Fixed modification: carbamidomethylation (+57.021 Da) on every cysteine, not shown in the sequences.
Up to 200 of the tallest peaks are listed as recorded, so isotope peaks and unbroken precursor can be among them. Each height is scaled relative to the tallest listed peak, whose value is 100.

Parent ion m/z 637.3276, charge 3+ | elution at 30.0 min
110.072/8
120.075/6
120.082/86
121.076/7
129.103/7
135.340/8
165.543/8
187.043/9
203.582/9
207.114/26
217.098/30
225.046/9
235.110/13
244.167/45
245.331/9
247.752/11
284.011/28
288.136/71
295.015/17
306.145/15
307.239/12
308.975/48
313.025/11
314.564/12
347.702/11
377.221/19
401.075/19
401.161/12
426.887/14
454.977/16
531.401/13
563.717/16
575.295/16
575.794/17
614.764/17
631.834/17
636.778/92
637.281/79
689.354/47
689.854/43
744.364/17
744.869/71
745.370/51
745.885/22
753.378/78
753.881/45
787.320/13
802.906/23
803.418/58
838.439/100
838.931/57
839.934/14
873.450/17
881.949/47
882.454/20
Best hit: FSAVQDISSHSHNKQPK
Posterior probability: 0.99
Modifications: none
Precursor mass error: +8.8 ppm
Matched intensity: 58%
From protein: Abnormal spindle-like microcephaly-associated protein (ASPM, Q8IZT6)
Species: Homo sapiens
Order taken from the database: S8-Q15, P16-K17
Annotated peaks: {"838.439": "y15^2+", "120.082": "immonium F", "753.378": "y13^2+", "288.136": "b3-18", "744.869": "y13-17^2+", "745.370": "y13-17^2+ iso1", "689.354": "y12^2+", "881.949": "y16^2+", "244.167": "y2", "753.881": "y13^2+ iso1", "689.854": "y12^2+ iso1", "217.098": "b2-18", "207.114": "a2", "802.906": "y14^2+", "882.454": "y16^2+ iso1", "631.834": "y11^2+", "873.450": "y16-17^2+", "575.794": "y10^2+ iso1", "744.364": "b7-17", "575.295": "y10^2+", "306.145": "b3", "235.110": "b2", "110.072": "immonium H", "129.103": "y1-18"}

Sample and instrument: Species of origin: Homo sapiens. Protease for the digest: trypsin. Fragmentation: HCD.